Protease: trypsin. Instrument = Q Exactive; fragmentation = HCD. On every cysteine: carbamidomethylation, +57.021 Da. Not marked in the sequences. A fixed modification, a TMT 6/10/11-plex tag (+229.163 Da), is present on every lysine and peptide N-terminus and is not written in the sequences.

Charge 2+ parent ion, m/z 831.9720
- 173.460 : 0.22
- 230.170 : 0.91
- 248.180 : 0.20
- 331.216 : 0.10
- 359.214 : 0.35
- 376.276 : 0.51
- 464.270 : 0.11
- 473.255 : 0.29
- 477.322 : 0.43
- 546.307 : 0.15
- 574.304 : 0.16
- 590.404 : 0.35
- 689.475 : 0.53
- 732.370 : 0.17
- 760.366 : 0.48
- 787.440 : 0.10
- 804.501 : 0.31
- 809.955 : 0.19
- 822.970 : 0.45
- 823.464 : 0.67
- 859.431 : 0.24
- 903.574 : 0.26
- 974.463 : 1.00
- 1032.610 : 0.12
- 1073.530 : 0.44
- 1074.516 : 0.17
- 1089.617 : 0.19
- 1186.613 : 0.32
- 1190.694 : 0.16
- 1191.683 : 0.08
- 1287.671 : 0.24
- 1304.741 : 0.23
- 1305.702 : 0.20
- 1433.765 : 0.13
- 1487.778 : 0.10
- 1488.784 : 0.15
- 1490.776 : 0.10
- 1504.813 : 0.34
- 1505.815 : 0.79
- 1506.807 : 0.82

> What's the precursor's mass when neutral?
From (m/z − 1.00728) × 2 we get 1661.929 Da.

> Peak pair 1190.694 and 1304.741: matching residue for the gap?
Delta = 114.047; match: asparagine (N) (residue mass 114.043).

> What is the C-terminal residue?
K = lysine.

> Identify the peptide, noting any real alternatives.
ENTGEVDVLTK
Confidence in the match: secure, 99%

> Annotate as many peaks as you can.
376.276: y1+, 477.322: y2+, 590.404: y3+, 689.475: y4+, 804.501: y5+, 903.574: y6+, 1032.610: y7+, 1190.694: y9+, 1304.741: y10+, 359.214: b1+, 473.255: b2+, 574.304: b3+, 760.366: b5+, 859.431: b6+, 974.463: b7+, 1073.530: b8+, 1186.613: b9+, 1287.671: b10+, 331.216: a1+, 546.307: a3+, 732.370: a5+, 822.970: prec-H2O++, 823.464: prec-NH3++, 230.170: whole tag

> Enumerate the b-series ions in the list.
b1, b2, b3, b5, b6, b7, b8, b9 and b10.

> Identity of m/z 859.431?
m/z 859.431 is b6+: the first 6 residues (ENTGEV), charge 1+.

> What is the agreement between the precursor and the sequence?
The theoretical m/z is 831.9694, which gives an error of +3.2 ppm.

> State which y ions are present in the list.
y1, y2, y3, y4, y5, y6, y7, y9 and y10.